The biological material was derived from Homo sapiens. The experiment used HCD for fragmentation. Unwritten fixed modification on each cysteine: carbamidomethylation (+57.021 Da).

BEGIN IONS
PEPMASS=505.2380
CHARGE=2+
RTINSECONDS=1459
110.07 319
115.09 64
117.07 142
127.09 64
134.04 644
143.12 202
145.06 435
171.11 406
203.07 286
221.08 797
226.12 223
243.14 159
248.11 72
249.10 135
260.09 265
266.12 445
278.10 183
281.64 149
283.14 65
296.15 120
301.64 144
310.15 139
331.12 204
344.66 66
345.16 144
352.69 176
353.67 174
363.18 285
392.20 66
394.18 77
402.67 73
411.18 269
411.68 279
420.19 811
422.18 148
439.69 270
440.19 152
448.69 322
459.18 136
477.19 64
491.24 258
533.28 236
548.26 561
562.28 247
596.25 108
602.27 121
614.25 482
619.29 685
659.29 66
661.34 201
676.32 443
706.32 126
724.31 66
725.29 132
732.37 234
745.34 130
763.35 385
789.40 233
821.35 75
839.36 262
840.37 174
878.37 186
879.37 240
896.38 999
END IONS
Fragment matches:
- y1 +D, 134.04
- y2 +S, 221.08
- y3 +G, 278.10
- y5 +QA, 477.19
- y6 +H, 614.25
- y8 +PQ, 839.36
- y8++, 420.19
- y9 +G, 896.38
- y9++, 448.69
- b2 +IG, 171.11
- b5 +PQH, 533.28
- b6 +Q, 661.34
- b7 +A, 732.37
- b8 +G, 789.40
- y2-H2O, 203.07
- y3-H2O, 260.09
- y4-H2O, 331.12
- y5-H2O, 459.18
- y6-H2O, 596.25
- y7-H2O, 724.31
- y7-NH3, 725.29
- y8-H2O, 821.35
- y8-H2O++, 411.18
- y8-NH3++, 411.68
- y9-H2O, 878.37
- y9-H2O++, 439.69
- y9-NH3++, 440.19
- a2, 143.12
- GS-CO internal, 117.07
- GS internal, 145.06
- PQ internal, 226.12
- QH internal, 266.12
- GPQ internal, 283.14
- PQH internal, 363.18
- QHQ internal, 394.18
- PQHQ internal, 491.24
- PQHQA internal, 562.28
- PQHQAG internal, 619.29
- imm(H), 110.07
Rank 1: IGPQHQAGSD
Conf.: 0.99
Modifications: none | Chemical formula: C41H64N14O16 | Cleavages seen: 8 of 9 | Order not fixed by the main ion series: P3-Q4